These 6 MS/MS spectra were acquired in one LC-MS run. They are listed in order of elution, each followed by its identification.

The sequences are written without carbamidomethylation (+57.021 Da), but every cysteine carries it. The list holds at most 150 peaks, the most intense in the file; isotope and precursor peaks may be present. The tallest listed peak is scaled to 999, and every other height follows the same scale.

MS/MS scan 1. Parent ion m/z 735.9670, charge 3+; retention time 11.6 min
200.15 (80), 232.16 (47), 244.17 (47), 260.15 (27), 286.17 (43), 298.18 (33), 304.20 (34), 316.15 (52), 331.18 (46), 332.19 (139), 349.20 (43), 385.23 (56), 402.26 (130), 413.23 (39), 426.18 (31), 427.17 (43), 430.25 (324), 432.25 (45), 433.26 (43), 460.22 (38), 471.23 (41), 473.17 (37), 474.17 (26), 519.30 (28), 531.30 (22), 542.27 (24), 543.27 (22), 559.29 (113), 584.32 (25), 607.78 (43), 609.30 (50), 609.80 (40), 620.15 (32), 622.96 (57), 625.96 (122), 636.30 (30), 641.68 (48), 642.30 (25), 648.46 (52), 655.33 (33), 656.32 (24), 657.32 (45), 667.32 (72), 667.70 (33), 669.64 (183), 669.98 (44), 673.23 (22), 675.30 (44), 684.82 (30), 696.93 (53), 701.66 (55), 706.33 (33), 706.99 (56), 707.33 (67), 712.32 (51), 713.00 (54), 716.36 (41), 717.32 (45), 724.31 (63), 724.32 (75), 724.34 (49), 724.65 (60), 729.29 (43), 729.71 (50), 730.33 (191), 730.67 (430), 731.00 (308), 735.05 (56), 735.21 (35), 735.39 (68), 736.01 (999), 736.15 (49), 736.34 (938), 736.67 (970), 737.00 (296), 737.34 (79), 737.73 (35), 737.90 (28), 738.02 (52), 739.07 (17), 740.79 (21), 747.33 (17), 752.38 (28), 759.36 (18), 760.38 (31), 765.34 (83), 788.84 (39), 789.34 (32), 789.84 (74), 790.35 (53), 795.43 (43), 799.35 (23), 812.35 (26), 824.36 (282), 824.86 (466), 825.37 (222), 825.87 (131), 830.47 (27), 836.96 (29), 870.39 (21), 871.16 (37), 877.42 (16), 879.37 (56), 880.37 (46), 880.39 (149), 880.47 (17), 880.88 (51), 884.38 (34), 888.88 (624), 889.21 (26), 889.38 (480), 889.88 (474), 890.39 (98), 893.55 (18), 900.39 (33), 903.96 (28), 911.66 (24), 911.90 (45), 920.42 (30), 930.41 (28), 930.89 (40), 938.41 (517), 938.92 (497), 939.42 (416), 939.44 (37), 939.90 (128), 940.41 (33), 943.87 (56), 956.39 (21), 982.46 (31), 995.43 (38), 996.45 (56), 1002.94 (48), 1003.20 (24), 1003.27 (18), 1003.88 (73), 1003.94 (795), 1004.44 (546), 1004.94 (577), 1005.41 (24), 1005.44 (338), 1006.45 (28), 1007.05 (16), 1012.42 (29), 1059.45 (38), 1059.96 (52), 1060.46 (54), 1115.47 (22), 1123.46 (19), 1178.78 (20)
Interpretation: AQMVEAEDDSHLDEMNEDK - 0.99
Precursor error: -2.1 ppm
Cleavages seen: 8 of 18
Observed mass: 2204.879 Da
Peak labels: b2 (200.15), b3 (331.18), a4 (402.26), b4 (430.25), b5 (559.29), y16+++ (625.96), y5 (636.30), y17+++ (669.64), y12++ (724.32), prec-H2O+++ (730.33), b7 (759.36), y6 (765.34), y14++ (824.36), y7 (880.39), y15++ (888.88), y16++ (938.41), y17++ (1003.94)

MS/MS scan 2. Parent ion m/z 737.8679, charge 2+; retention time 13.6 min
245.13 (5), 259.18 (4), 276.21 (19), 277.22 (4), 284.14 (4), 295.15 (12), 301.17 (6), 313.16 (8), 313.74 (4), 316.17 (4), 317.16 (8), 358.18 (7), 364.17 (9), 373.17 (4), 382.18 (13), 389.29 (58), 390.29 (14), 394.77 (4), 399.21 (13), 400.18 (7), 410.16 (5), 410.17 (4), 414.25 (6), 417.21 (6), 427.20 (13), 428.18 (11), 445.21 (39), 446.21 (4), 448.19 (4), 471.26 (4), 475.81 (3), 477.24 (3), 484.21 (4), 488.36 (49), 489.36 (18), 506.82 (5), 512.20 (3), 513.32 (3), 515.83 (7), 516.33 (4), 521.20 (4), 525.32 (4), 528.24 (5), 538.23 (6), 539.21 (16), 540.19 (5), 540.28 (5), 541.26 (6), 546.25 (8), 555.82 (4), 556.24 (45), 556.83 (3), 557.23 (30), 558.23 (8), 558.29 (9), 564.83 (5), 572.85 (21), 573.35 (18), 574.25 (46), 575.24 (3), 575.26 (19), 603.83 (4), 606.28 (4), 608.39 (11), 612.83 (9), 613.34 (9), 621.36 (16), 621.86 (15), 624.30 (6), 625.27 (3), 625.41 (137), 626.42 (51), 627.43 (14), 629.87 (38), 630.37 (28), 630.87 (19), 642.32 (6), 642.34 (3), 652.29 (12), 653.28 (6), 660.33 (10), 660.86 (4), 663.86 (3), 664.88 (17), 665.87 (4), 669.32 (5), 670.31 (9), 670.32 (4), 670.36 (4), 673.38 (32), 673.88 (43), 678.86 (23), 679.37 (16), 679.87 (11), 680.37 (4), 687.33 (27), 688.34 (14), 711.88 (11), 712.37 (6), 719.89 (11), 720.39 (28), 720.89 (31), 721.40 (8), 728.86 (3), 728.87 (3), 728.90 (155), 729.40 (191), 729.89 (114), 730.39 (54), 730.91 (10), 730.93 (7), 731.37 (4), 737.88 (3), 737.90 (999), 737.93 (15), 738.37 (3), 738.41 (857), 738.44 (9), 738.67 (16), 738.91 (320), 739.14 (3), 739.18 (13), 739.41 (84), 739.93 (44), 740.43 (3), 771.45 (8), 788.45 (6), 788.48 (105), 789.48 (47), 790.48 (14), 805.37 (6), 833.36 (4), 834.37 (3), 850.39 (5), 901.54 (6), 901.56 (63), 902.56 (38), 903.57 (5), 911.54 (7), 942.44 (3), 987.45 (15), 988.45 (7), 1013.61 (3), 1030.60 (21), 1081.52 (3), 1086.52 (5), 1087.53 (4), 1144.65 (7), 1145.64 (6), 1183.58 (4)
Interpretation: ESNNELYHVITR - 0.99
Precursor error: +0.0 ppm
Cleavages seen: 10 of 11
Observed mass: 1473.721 Da
Peak labels: y2 (276.21), b3-H2O (313.16), y3 (389.29), y3 iso1 (390.29), a4 (417.21), b4-H2O (427.20), b4 (445.21), b4 iso1 (446.21), y4 (488.36), y4 iso1 (489.36), a5 (546.25), b5-H2O (556.24), y9++ (572.85), b5 (574.25), b5 iso1 (575.24), y5-NH3 (608.39), y5 (625.41), y5 iso1 (626.42), y10++ (629.87), b6-H2O (669.32), b6-NH3 (670.31), y11++ (673.38), b6 (687.33), b6 iso1 (688.34), prec-H2O++ (728.90), y6-NH3 (771.45), y6 (788.48), y6 iso1 (789.48), b7-NH3 (833.36), b7 (850.39), y7 (901.56), y7 iso1 (902.56), b8 (987.45), b8 iso1 (988.45), y8 (1030.60), b9 (1086.52), y9 (1144.65), y9 iso1 (1145.64)

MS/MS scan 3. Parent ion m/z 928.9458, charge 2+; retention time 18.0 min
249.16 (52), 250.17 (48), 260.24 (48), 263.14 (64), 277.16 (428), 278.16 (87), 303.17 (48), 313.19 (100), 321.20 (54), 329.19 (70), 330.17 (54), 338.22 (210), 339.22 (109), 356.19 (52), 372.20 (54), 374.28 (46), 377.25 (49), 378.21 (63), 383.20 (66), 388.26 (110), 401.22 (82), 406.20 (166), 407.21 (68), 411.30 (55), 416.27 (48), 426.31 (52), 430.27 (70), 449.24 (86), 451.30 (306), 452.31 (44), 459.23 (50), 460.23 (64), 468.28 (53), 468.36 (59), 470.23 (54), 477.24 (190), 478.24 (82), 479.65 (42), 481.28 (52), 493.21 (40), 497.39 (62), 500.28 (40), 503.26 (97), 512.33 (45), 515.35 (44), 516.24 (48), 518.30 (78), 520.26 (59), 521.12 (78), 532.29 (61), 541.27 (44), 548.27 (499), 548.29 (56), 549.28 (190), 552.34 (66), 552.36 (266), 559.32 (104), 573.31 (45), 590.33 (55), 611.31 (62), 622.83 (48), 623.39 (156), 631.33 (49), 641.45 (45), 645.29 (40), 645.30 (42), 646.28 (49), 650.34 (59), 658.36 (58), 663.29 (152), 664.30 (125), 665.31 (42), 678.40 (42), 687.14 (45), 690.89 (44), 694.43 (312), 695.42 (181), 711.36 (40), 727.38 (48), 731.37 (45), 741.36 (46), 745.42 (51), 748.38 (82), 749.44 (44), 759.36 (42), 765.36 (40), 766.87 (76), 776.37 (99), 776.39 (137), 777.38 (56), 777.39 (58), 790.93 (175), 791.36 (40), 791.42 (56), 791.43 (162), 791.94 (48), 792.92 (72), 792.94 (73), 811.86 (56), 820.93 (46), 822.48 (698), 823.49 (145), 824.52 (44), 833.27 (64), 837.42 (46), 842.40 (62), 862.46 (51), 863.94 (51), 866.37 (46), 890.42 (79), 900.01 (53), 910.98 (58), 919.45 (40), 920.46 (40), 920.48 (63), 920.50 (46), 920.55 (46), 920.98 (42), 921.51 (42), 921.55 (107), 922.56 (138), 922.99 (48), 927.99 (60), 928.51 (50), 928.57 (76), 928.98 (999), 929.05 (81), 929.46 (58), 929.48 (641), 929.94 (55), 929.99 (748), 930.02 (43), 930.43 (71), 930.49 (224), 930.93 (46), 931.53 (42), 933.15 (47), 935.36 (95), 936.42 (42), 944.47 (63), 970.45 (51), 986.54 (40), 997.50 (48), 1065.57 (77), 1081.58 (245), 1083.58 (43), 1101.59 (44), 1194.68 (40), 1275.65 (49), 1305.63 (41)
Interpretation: FEEAADLCVQAATIYR - 0.99
Precursor error: -0.2 ppm
Cleavages seen: 13 of 15
Observed mass: 1855.877 Da
Peak labels: a2 (249.16), b2 (277.16), y2-NH3 (321.20), y2 (338.22), a3 (378.21), b3-H2O (388.26), b3 (406.20), a4 (449.24), y3 (451.30), y3 iso1 (452.31), b4-H2O (459.23), b4 (477.24), b4 iso1 (478.24), a5 (520.26), b5 (548.27), y4 (552.36), y5 (623.39), b6-H2O (645.30), b6 (663.29), y6 (694.43), y6 iso1 (695.42), a7 (748.38), b7 (776.39), b7 iso1 (777.38), y14++ (790.93), y7 (822.48), y7 iso1 (823.49), y8 (921.55), b8 (936.42), y9 (1081.58), y10 (1194.68), b12 (1305.63)

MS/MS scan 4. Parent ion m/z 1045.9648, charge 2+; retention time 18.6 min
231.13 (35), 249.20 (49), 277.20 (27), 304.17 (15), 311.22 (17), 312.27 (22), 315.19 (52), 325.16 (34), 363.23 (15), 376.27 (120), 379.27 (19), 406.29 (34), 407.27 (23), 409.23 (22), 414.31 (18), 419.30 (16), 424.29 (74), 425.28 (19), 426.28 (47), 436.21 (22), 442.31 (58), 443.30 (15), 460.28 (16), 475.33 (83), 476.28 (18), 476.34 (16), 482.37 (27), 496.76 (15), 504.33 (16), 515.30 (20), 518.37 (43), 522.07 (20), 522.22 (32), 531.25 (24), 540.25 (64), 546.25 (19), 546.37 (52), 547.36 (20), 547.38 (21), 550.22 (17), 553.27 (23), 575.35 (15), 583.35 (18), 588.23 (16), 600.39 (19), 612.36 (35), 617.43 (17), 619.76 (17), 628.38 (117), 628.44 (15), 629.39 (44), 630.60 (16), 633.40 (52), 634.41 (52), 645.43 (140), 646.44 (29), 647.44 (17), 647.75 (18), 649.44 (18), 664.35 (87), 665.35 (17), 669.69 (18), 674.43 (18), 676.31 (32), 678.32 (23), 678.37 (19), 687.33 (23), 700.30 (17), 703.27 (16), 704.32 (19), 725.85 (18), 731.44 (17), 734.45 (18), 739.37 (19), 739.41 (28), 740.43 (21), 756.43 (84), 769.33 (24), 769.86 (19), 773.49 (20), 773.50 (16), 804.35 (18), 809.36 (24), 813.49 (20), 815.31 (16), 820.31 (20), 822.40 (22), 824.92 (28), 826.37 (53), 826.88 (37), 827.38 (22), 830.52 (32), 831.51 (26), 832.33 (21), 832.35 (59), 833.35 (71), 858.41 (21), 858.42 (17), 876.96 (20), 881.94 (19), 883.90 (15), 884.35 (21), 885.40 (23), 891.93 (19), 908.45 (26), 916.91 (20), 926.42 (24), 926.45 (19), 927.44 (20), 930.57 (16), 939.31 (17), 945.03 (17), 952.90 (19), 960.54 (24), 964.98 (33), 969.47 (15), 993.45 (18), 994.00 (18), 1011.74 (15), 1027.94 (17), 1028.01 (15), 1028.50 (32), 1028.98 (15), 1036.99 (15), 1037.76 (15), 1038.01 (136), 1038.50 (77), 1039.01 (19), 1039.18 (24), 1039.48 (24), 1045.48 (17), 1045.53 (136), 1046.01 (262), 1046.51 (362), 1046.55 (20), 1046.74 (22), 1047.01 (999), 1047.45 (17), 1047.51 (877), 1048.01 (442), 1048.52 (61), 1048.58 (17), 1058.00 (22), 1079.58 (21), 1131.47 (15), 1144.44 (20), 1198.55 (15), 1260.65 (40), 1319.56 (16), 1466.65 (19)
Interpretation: YFNDYEPSDPETPIEFK - 0.90
Precursor error: -0.3 ppm
Cleavages seen: 7 of 16
Observed mass: 2089.915 Da
Peak labels: b2 (311.22), y4-H2O (518.37), b4-H2O (522.22), b4 (540.25), y5 (633.40), b5 (703.27), y6 (734.45), a6 (804.35), b6-NH3 (815.31), b6 (832.35), y8 (960.54), b9 (1131.47)

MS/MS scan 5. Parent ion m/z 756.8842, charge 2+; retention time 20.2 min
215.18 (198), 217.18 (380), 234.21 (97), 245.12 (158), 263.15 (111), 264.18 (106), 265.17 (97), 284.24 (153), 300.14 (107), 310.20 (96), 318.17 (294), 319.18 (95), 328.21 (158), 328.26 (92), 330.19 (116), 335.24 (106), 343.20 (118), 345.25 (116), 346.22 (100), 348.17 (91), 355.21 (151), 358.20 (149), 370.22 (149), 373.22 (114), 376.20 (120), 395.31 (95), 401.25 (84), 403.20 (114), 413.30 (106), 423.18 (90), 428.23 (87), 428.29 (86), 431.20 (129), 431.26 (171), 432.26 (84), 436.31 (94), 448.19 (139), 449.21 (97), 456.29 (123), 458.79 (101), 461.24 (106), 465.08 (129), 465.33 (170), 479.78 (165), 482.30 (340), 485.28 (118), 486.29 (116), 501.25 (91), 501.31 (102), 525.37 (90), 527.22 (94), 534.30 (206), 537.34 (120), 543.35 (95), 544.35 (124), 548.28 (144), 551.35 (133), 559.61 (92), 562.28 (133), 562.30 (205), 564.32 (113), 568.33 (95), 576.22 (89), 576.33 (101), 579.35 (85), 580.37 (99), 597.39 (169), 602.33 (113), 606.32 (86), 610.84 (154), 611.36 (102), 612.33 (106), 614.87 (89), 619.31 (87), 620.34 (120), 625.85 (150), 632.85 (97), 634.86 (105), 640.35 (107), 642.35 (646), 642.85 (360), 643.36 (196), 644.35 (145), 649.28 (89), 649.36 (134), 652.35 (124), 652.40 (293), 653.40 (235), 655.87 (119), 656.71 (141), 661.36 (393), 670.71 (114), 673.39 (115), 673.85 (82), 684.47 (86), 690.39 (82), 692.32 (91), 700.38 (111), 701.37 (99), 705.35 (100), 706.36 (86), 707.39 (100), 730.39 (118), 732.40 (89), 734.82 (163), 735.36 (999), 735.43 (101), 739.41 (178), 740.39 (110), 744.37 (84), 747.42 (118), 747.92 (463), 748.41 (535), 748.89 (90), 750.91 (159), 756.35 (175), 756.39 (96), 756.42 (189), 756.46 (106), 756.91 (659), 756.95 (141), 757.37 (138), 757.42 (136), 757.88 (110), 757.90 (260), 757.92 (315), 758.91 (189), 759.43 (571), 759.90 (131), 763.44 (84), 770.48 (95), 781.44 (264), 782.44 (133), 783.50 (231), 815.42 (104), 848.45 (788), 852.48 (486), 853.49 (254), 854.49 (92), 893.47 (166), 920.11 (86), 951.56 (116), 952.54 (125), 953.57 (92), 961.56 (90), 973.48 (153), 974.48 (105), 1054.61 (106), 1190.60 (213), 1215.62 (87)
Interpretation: LMTDTVAEGLFSTK - 0.99
Precursor error: -0.2 ppm
Cleavages seen: 9 of 13
Observed mass: 1511.754 Da
Peak labels: a2 (217.18), b2 (245.12), a3 or y3-NH3 (318.17), b3-H2O (328.21), y3 (335.24), b3 (346.22), b4 (461.24), y4 (482.30), a5 (534.30), b5 (562.30), y6 (652.40), b6 (661.36), b7 (732.40), prec-H2O++ (747.92), y7 (781.44), y7 iso1 (782.44), y8 (852.48), y8 iso1 (853.49), y9 (951.56)

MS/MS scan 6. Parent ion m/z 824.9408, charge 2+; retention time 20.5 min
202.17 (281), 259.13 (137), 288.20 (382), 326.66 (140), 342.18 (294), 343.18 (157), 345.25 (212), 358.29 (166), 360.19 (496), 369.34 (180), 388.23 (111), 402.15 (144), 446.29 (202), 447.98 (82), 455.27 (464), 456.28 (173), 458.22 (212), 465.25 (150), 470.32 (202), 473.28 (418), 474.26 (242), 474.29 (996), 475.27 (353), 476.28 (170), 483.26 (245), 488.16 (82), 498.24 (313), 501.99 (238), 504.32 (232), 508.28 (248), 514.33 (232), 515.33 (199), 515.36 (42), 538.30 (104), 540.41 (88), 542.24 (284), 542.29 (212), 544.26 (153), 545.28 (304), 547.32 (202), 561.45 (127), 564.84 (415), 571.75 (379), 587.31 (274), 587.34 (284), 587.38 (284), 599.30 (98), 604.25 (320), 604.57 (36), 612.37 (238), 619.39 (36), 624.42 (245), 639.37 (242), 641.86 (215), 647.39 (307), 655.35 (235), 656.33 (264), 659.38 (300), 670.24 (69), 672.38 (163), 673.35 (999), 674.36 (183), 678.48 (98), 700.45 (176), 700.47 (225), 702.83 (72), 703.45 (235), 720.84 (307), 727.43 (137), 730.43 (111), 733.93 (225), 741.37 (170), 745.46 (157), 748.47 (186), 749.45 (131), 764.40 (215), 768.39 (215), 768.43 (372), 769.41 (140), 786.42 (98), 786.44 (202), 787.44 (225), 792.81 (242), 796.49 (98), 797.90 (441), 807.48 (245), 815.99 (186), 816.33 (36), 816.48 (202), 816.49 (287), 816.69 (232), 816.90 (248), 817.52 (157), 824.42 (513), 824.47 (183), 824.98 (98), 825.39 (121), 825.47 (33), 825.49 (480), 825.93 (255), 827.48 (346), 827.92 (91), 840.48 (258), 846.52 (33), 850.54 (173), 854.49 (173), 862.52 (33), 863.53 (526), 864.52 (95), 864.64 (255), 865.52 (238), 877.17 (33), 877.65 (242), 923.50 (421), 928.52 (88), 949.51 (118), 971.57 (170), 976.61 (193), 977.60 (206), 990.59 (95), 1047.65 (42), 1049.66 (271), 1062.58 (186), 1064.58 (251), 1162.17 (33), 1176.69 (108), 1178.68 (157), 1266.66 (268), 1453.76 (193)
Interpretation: GQSSIEAIYILEPTK - 0.99
Precursor error: -3.0 ppm
Cleavages seen: 10 of 14
Observed mass: 1647.867 Da
Peak labels: b4-H2O (342.18), y3 (345.25), b4 (360.19), b5-H2O (455.27), b5 (473.28), y4 (474.29), y4 iso1 (475.27), y5 (587.34), b7-H2O (655.35), b7-NH3 (656.33), b7 (673.35), b7 iso1 (674.36), y6 (700.47), b8-H2O (768.43), b8 (786.44), y14++ (796.49), prec-H2O++ (815.99), y7-NH3 (846.52), y7 (863.53), y7 iso1 (864.52), b9 (949.51), y8 (976.61), y9 (1047.65), b10 (1062.58), y10 (1176.69)

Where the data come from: Species sampled: Saccharomyces cerevisiae. Label-free proteomics of vacuoles isolated from wild-type and vps35Δ (retromer-deficient) Saccharomyces cerevisiae BY4741 cells harvested at stationary phase. The aim is to identify retromer cargoes that accumulate on vacuoles when retromer fails and that promote vacuolar membrane curvature linked to lipid droplet degradation. Proteins were digested with trypsin. Fragment masses are of low resolution, good to about 0.5 m/z.